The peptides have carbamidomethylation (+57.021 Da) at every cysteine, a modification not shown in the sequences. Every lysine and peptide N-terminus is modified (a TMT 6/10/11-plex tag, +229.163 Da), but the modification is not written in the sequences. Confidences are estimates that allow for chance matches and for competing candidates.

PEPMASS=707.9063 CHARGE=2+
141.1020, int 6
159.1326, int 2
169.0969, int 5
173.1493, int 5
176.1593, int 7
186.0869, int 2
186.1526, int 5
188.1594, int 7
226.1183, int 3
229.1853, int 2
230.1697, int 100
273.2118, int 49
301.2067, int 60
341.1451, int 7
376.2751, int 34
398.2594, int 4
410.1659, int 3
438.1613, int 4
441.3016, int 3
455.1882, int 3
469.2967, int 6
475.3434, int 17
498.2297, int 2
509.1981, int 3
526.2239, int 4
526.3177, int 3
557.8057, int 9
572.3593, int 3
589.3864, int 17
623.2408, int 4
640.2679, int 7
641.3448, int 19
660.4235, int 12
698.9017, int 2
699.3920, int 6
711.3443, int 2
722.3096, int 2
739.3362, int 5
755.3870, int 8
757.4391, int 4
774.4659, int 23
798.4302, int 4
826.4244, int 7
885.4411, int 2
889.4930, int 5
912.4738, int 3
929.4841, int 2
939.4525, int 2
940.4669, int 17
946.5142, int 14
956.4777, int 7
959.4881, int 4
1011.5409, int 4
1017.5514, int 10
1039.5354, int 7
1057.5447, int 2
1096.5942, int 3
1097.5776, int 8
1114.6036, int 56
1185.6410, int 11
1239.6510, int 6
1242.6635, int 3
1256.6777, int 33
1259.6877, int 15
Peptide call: APAGDNANVK [confident]
Chemical formula: C55[13C]8H105N15[15N]2O19
Monoisotopic mass: 1413.7982 Da
Precursor error: -0.1 ppm
Intensity explained: 79%
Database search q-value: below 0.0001
Source protein: RE02040p (TwdlY, Q8IR10)
Protein positions: 116-125
Organism: Drosophila melanogaster
Order not shown by the fragments: none
Interpreted peaks:
mz,ion
141.10,internal PA-CO
169.10,internal PA
186.09,internal NA
226.12,internal PAG
230.17,tag ion
273.21,a1
301.21,b1
341.15,internal PAGD
376.28,y1
398.26,b2
441.30,a3
455.19,internal PAGDN
469.30,b3
475.34,y2
526.22,internal PAGDNA
526.32,b4
557.81,y9++
572.36,y3-NH3
589.39,y3
641.34,b5
660.42,y4
698.90,p-H2O++
699.39,p-NH3++
755.39,b6
757.44,y5-NH3
774.47,y5
798.43,a7
826.42,b7
889.49,y6
912.47,a8
929.48,y7-NH3
940.47,b8
946.51,y7
1011.54,a9
1017.55,y8
1039.54,b9
1096.59,y9-H2O
1097.58,y9-NH3
1114.60,y9

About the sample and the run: The origin of the sample is Drosophila melanogaster. Sample details: material: embryos; time: 18-24 h after egg laying; extract: anti-HA immunoprecipitation; mixed conditions: BRWD3-HA IP and Oregon-R control IP, 3 replicates each. The digesting enzyme was trypsin. MS2 spectra: HCD, acquired on Orbitrap Fusion.